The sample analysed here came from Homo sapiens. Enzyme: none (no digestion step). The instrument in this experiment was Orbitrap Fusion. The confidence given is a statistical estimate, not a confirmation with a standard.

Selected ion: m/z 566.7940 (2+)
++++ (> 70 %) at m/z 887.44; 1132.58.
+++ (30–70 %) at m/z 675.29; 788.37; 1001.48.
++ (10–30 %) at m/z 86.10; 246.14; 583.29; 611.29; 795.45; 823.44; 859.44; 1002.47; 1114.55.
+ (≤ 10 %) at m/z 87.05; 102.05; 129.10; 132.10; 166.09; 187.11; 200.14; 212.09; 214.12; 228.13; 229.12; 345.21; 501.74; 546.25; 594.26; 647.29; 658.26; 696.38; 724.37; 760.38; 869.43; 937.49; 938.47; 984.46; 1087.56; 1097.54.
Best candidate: RM(+15.99)NQEIVNL - confident
Modifications: oxidation on M2; Chemical formula: C46H81N15O16S; Mass error: +2.5 ppm; Explained intensity: 81%; Cleavages seen: 5 of 8; Protein match: Centromere-associated protein E (CENPE, Q02224); Location: 842-850; Species: Homo sapiens
Ion assignments: {"132.10": "y_1", "246.14": "y_2", "345.21": "y_3", "546.25": "b_4", "675.29": "b_5", "788.37": "b_6", "887.44": "b_7", "1001.48": "b_8", "228.13": "y_2-H2O", "229.12": "y_2-NH3", "611.29": "b_5-CH4SO", "658.26": "b_5-NH3", "724.37": "b_6-CH4SO", "823.44": "b_7-CH4SO", "869.43": "b_7-H2O", "937.49": "b_8-CH4SO", "984.46": "b_8-NH3", "647.29": "a_5", "760.38": "a_6", "859.44": "a_7", "1132.58": "p", "214.12": "internal VN", "86.10": "L/I immonium", "87.05": "N immonium", "102.05": "E immonium"}